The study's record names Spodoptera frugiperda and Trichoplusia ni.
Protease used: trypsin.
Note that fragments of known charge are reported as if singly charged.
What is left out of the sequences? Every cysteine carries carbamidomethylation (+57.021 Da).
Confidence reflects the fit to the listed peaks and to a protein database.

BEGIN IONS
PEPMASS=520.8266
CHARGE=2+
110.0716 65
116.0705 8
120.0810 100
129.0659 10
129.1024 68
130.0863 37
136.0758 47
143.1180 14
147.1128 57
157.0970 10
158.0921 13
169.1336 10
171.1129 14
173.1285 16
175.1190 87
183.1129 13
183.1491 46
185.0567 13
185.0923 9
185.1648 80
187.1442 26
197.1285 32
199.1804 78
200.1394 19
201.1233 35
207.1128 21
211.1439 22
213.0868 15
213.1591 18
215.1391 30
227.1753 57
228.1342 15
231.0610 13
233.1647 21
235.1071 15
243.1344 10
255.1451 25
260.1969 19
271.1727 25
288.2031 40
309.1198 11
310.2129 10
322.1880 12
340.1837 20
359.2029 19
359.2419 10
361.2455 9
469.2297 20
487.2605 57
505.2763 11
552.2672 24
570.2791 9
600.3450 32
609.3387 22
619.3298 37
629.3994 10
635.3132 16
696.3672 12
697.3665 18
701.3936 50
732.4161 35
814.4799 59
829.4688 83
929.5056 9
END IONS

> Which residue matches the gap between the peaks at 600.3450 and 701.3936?
Difference 101.0486, in line with threonine (T) (residue mass 101.0477).

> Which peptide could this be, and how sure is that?
LLLTLGASPR 99%

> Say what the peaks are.
158.0921 [y1-NH3], 175.1190 [y1], 199.1804 [a2], 227.1753 [b2], 255.1451 [y2-NH3], 359.2029 [y3], 487.2605 [y5], 600.3450 [y6], 701.3936 [y7], 814.4799 [y8]